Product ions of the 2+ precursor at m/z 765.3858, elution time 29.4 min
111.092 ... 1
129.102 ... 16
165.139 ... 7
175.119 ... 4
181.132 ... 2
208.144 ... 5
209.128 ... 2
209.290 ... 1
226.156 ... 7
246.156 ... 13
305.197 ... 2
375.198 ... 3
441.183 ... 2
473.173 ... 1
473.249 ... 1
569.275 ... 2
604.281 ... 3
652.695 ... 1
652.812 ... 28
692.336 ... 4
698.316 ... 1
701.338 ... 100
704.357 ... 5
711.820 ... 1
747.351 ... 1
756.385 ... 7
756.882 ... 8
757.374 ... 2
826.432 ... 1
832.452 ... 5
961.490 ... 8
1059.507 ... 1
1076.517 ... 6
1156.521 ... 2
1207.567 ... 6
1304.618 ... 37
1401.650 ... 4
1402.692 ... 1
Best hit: KPPMDEKSLEEAR [very strong]
PTMs: none
Chemical formula: C64H108N18O23S
Matched intensity: 87%
Measured neutral mass: 1528.757 Da
Annotation:
111.092 ... 1 (none)
129.102 ... 16 (none)
165.139 ... 7 (none)
175.119 ... 4 (y(1))
181.132 ... 2 (none)
208.144 ... 5 (b(2)-H2O)
209.128 ... 2 (b(2)-NH3)
209.290 ... 1 (none)
226.156 ... 7 (b(2))
246.156 ... 13 (y(2))
305.197 ... 2 (b(3)-H2O)
375.198 ... 3 (y(3))
441.183 ... 2 (internal PPMD)
473.173 ... 1 (internal PMDE)
473.249 ... 1 (none)
569.275 ... 2 (b(5))
604.281 ... 3 (y(10)^2)
652.695 ... 1 (none)
652.812 ... 28 (y(11)^2)
692.336 ... 4 (y(12)-H2O^2)
698.316 ... 1 (b(6))
701.338 ... 100 (y(12)^2)
704.357 ... 5 (y(6))
711.820 ... 1 (none)
747.351 ... 1 (none)
756.385 ... 7 (prec-H2O^2)
756.882 ... 8 (prec-H2O^2+i)
757.374 ... 2 (none)
826.432 ... 1 (none)
832.452 ... 5 (y(7))
961.490 ... 8 (y(8))
1059.507 ... 1 (y(9)-NH3)
1076.517 ... 6 (y(9))
1156.521 ... 2 (none)
1207.567 ... 6 (y(10))
1304.618 ... 37 (y(11))
1401.650 ... 4 (y(12))
1402.692 ... 1 (none)

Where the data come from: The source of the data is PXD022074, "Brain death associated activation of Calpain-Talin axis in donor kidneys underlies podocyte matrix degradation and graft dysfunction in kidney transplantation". The sample was sourced from Homo sapiens. Protein cleavage by trypsin. Analysis was carried out on Q Exactive HF.